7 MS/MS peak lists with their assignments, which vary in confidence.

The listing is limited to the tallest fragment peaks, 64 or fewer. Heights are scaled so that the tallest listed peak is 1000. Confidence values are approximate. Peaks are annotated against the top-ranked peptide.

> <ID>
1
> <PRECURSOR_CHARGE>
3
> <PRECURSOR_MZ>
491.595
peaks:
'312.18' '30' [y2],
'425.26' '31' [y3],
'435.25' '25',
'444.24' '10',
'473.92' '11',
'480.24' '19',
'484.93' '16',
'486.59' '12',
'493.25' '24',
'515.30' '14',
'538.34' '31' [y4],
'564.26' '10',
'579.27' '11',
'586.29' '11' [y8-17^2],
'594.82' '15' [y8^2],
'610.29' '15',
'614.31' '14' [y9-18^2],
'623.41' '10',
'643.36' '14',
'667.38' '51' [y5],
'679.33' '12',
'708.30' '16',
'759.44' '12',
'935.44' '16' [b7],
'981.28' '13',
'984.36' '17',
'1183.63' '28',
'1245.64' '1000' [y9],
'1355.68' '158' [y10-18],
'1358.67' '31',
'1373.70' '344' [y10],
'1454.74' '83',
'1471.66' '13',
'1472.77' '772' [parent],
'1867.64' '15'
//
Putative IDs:
- VQGC[+57.0215]FK[+86.0368]EILHR - 85%
Formula: C65H105N19O18S
Cleavages seen: 7 of 10
Species: Mus musculus
Neutral mass: 1471.763 Da

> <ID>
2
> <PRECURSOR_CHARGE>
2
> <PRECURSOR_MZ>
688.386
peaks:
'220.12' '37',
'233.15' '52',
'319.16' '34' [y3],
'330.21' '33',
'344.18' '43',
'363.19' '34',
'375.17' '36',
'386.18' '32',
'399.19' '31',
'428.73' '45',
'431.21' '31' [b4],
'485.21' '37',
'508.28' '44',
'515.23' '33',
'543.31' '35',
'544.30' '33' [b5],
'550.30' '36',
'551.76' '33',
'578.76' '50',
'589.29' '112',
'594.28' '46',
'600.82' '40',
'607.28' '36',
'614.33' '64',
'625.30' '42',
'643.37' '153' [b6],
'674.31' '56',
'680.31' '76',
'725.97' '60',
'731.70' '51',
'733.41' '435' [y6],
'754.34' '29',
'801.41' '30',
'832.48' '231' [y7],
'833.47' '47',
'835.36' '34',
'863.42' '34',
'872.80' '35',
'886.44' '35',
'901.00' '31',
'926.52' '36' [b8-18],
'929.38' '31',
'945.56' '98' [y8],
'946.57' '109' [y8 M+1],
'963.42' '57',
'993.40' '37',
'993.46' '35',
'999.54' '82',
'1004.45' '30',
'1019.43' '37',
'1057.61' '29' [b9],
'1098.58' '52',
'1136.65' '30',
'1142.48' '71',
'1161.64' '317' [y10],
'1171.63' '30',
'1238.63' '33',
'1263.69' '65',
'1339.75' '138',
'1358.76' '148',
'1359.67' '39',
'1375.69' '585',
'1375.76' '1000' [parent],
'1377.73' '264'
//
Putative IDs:
- ITSELVSK[+86.0368]IGDK - 35%
- ITSELVSKIGDK[+86.0368] - 5%
Neutral mass: 1374.757 Da

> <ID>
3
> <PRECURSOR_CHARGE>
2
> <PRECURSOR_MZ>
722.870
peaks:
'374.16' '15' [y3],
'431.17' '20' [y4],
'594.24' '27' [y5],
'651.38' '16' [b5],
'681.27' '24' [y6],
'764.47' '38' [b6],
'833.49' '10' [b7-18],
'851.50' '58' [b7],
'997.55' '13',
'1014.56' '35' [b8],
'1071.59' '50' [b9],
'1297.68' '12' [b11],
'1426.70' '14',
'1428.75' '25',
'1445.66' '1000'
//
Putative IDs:
- HLVSK[+86.0368]LSYGPEE - 90%
Formula: C65H101N15O22
Cleavages seen: 6 of 11
Species: Mus musculus
Neutral mass: 1443.725 Da

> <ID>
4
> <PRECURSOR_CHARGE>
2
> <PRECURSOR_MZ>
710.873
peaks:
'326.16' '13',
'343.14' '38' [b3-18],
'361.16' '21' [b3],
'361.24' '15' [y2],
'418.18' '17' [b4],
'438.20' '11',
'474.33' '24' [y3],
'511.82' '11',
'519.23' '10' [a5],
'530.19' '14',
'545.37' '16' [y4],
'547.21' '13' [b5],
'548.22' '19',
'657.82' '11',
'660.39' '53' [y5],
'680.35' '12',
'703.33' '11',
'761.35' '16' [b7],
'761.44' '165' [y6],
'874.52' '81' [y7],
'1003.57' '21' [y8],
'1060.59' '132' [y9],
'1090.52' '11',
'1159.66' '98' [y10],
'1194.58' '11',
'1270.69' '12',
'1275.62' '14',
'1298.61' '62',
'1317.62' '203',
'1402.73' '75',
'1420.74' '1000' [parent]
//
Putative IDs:
- C[+57.0215]TVGEITDALK[+86.0368]K - 90%
Formula: C60H105N15O22S
Cleavages seen: 9 of 11
Species: Mus musculus
Neutral mass: 1419.731 Da

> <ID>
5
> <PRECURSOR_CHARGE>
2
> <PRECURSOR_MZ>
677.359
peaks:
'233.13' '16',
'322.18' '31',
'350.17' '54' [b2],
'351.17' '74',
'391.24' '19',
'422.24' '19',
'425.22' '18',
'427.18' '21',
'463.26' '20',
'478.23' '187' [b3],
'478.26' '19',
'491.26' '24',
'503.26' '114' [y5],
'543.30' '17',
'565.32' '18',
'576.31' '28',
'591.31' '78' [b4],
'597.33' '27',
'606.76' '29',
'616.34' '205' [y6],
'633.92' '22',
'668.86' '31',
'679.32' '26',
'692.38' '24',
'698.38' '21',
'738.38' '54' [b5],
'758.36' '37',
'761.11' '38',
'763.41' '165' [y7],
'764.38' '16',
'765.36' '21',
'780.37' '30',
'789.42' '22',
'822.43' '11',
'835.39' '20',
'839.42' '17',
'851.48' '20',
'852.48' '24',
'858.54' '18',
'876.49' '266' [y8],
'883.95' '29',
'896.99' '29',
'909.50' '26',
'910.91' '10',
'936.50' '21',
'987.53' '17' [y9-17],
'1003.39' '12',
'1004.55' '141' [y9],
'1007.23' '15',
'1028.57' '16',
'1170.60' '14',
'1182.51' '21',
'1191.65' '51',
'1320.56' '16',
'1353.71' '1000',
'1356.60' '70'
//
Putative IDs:
- YK[+58.0055]QIFLGGVDR - 70%
Neutral mass: 1352.703 Da

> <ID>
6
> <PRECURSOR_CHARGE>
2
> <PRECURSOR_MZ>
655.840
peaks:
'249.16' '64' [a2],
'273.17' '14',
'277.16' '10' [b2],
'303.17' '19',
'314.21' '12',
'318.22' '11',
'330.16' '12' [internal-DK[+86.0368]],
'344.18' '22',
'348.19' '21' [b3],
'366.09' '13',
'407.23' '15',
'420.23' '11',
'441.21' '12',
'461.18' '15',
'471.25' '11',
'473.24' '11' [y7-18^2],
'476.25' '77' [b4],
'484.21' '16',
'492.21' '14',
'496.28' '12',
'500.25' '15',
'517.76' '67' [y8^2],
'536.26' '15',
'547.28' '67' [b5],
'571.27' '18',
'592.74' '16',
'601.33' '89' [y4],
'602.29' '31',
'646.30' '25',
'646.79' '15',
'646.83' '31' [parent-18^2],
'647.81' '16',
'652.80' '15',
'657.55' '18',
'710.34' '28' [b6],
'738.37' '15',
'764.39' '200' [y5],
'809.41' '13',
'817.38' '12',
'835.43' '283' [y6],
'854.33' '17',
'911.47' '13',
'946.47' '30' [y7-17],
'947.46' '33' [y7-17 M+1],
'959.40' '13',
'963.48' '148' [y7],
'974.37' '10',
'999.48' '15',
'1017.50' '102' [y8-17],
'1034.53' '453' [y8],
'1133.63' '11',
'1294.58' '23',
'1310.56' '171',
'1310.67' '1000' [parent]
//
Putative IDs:
- YIAQAYDK[+86.0368]PR - 90%
Formula: C60H91N15O18
Cleavages seen: 5 of 9
Species: Mus musculus
Neutral mass: 1309.665 Da

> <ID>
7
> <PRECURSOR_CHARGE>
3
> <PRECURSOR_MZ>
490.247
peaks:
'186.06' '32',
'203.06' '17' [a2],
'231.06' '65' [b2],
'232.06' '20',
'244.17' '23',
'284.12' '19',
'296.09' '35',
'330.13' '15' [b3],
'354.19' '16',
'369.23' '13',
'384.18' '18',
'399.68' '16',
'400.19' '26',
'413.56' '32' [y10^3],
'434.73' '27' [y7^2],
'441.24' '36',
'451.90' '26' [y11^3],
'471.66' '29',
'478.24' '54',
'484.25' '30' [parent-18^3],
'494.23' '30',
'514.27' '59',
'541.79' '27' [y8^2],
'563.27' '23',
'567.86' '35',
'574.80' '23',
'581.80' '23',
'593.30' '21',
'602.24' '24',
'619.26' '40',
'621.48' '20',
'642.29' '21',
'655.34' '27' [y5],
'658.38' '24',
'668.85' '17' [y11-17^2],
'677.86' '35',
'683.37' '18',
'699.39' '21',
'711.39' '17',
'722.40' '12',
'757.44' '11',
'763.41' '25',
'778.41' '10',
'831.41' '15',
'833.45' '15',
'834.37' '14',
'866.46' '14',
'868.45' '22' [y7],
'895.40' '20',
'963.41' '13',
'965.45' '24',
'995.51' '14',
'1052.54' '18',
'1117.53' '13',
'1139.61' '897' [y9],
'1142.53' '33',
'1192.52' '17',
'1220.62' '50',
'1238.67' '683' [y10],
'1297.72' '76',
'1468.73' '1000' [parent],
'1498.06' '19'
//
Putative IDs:
- DDVGK[+86.0368]NVHELEK - 40%
Neutral mass: 1467.719 Da

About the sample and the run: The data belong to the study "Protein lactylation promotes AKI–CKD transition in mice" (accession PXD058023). Sample: Mus musculus. The sample was digested using trypsin. Mass spectrometer: timsTOF Pro. These are deconvoluted peaks, so an ion of higher charge, the precursor included, can appear at its 1+ m/z.